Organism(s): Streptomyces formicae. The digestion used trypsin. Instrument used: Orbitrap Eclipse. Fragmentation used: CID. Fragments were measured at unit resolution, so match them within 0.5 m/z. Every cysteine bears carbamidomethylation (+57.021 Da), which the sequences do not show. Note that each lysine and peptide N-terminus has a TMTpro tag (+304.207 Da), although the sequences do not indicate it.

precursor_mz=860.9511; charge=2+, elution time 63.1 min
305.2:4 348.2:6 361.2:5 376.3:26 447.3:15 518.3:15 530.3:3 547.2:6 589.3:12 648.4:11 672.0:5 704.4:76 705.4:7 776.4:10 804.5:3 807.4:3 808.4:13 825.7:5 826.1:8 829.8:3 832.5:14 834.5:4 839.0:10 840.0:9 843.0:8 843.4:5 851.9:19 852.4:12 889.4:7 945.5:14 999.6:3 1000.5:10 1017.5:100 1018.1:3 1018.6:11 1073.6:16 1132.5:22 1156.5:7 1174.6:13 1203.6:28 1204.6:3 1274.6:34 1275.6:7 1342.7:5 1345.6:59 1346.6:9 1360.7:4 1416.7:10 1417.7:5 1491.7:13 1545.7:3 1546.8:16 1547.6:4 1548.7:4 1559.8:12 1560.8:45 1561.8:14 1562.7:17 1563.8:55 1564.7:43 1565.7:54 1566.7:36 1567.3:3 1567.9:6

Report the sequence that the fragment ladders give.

With a charge of 2+, the precursor at m/z 860.9511 amounts to 1719.888 Da as a neutral molecule.

Take water plus a proton (19.018) as the start and read the y series from the C-terminus:
y? 361.2: +342.2 = perhaps R + W (order unknown)
y? 547.2: +186.0 = W
y? 648.4: +101.2 = T
y? 776.4: +128.0 = Q
y? 889.4: +113.0 = L/I
y? 1017.5: +128.1 = Q
y? 1132.5: +115.0 = D
y? 1203.6: +71.1 = A
y? 1274.6: +71.0 = A
y? 1345.6: +71.0 = A
MH+ exceeds the last y ion by 375.3, corresponding to A with the terminal +304.21

b series, reading in from the N-terminus, initial value a proton (1.007):
b1 376.3: +375.3 = A with the terminal +304.21
b2 447.3: +71.0 = A
b3 518.3: +71.0 = A
b4 589.3: +71.0 = A
b5 704.4: +115.1 = D
b6 832.5: +128.1 = Q
b7 945.5: +113.0 = L/I
b8 1073.6: +128.1 = Q
b9 1174.6: +101.0 = T
b10 1360.7: +186.1 = W
b11 1417.7: +57.0 = G
b12 1546.8: +129.1 = E
Beyond the last b ion, up to the whole peptide (MH+, less water): 156.1 = R

Result: AAAADQLQTWGER, 1719.886 Da (calculated). The ladders do not distinguish L from I.

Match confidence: firm
Fragment annotation: a1 = 348.2; y3 = 361.2; b1 = 376.3; b2 = 447.3; b3 = 518.3; y4-NH3 = 530.3; y4 = 547.2; b4 = 589.3; y5 = 648.4; b5 = 704.4; b5 M+1 = 705.4; y6 = 776.4; a6 = 804.5; b6 = 832.5; parent-H2O++ = 851.9; y7 = 889.4; b7 = 945.5; y8-H2O = 999.6; y8-NH3 = 1000.5; y8 = 1017.5; b8 = 1073.6; y9 = 1132.5; b9-H2O = 1156.5; b9 = 1174.6; y10 = 1203.6; y10 M+1 = 1204.6; y11 = 1274.6; y11 M+1 = 1275.6; b10-H2O = 1342.7; y12 = 1345.6; y12 M+1 = 1346.6; b10 = 1360.7; b11 = 1417.7; b12 = 1546.8; b12 M+1 = 1547.6